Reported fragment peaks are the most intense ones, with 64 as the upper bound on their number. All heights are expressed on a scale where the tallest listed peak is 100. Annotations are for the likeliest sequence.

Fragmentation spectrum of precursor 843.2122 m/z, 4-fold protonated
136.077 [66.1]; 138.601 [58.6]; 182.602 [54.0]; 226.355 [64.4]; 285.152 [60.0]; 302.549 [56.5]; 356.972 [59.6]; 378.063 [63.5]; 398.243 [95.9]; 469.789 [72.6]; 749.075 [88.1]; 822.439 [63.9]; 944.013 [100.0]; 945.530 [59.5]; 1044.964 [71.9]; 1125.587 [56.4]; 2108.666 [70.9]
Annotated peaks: y4 at 398.243; y9 2+ at 469.789; y21 3+ at 749.075; b17 2+ at 944.013
Match: GRPKPVFDLDPTHALELIADMDKGLEIPGPK, low, 60%

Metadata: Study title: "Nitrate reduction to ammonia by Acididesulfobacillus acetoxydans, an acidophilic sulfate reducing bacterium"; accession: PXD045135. Origin (species): Acididesulfobacillus acetoxydans. Sample details: strain: DSM 29876; material: cells; medium: anoxic basal medium with glycerol and yeast extract; time: mid-exponential phase; treatment: nitrate as electron acceptor (20 mM nitrate). Enzymatic digestion was performed using trypsin. Fragmentation was carried out by HCD, with Orbitrap Exploris 480 as the instrument.